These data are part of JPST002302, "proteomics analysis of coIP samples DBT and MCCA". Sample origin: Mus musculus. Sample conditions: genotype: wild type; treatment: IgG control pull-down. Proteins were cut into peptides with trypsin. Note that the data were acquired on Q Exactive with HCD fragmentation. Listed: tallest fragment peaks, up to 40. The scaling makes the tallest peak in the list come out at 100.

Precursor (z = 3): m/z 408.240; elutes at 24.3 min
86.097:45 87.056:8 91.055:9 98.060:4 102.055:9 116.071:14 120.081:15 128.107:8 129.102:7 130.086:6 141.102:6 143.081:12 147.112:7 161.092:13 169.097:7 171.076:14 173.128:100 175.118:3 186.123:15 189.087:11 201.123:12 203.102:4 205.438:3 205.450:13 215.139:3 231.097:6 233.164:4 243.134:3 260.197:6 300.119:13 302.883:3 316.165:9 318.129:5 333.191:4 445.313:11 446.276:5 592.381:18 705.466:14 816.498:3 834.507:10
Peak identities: [(147.112, "y1"), (260.197, "y2"), (445.313, "y3"), (592.381, "y4"), (705.466, "y5"), (834.507, "y6"), (201.123, "b2"), (129.102, "y1-H2O"), (130.086, "y1-NH3"), (816.498, "y6-H2O"), (173.128, "a2"), (161.092, "internal ST-CO"), (171.076, "internal ST-H2O"), (189.087, "internal ST"), (203.102, "internal TE-CO"), (215.139, "internal EL-CO"), (231.097, "internal TE"), (243.134, "internal EL"), (300.119, "internal STE-H2O"), (318.129, "internal STE"), (333.191, "internal FK(cam)"), (446.276, "internal LFK(cam)"), (86.097, "imm(L/I)"), (102.055, "imm(E)"), (120.081, "imm(F)")]
ID: SLSTELFK(cam)LK, probability 45%; else SLSTELFK(cam)IK, probability 45%
The sequence fits with Ile and with Leu.
Neutral mass: 1221.698 Da